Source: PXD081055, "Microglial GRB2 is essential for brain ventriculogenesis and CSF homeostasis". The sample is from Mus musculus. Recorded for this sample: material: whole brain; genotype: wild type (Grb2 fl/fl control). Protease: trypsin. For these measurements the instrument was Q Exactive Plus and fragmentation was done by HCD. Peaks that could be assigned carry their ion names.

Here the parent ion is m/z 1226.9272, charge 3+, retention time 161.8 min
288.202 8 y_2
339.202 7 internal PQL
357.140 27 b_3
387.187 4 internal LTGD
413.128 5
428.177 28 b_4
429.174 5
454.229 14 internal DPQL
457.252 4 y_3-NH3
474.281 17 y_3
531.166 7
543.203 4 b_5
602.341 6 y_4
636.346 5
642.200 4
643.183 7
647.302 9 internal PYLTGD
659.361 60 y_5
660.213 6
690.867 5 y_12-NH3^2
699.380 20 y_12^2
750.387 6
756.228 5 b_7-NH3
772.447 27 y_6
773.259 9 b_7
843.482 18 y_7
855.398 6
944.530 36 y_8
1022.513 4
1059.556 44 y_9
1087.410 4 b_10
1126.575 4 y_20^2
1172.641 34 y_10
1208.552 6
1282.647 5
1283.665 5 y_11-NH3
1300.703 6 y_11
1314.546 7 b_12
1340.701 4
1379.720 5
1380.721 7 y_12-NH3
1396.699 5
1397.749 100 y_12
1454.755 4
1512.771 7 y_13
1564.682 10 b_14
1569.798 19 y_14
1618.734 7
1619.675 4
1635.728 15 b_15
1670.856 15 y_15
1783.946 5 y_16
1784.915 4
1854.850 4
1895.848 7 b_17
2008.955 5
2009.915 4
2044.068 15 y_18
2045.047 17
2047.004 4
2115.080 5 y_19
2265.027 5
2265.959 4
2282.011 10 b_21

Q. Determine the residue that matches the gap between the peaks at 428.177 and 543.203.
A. The spacing of 115.026 matches aspartate (D), whose residue mass is 115.027.

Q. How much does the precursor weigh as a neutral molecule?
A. The expression (m/z − 1.00728) × 3 evaluates to 3677.760 Da.

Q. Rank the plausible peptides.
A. [Acetyl]-AENADDDLNSNLLHAPYLTGDPQLDTAIGQWLR
Reliability: secure
Lower-ranked matches: n/a

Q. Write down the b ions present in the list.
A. b3, b4, b5, b7, b10, b12, b14, b15, b17 and b21.

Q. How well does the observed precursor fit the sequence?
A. m/z calculated: 1226.9272. Resulting error: 0.0 ppm.

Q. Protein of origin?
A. Glucose 1,6-bisphosphate synthase (Pgm2l1, Q8CAA7), residues 2 to 34.

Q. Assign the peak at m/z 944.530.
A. m/z 944.530 is y_8: the last 8 residues (TAIGQWLR), charge 1+.